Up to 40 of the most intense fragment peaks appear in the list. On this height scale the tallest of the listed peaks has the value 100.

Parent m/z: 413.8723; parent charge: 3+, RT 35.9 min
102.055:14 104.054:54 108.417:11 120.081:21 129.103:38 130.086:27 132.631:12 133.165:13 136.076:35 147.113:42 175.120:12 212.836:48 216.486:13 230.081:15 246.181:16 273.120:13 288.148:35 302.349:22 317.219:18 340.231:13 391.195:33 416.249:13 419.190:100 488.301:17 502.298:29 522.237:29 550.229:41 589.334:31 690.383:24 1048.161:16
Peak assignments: 419.190 -> b3 | 104.054 -> M immonium | 147.113 -> y1 | 550.229 -> b4 | 129.103 -> y1-H2O | 288.148 -> b2 | 391.195 -> a3 | 589.334 -> y6 | 522.237 -> a4 | 502.298 -> y5 | 130.086 -> y1-NH3 | 690.383 -> y7 | 317.219 -> y3 | 246.181 -> y2 | 273.120 -> int SGQ
Interpretation: RMMMTSGQAVK (very strong, 99%)
Mods: none | Elemental formula: C49H90N16O15S3 | Monoisotopic mass: 1238.5934 Da | Precursor mass error: +1.4 ppm | Matched intensity: 66% | Backbone bonds with an ion: 8 of 10 | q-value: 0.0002

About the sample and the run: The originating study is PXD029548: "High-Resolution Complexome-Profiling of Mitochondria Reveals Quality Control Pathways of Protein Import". Species of origin: Saccharomyces cerevisiae. Sample details: material: isolated mitochondria; extract: digitonin-solubilised protein complexes, blue native gel slice; fraction: gel slice 113. The protease here was trypsin. The measurements were made on Orbitrap Exploris 480.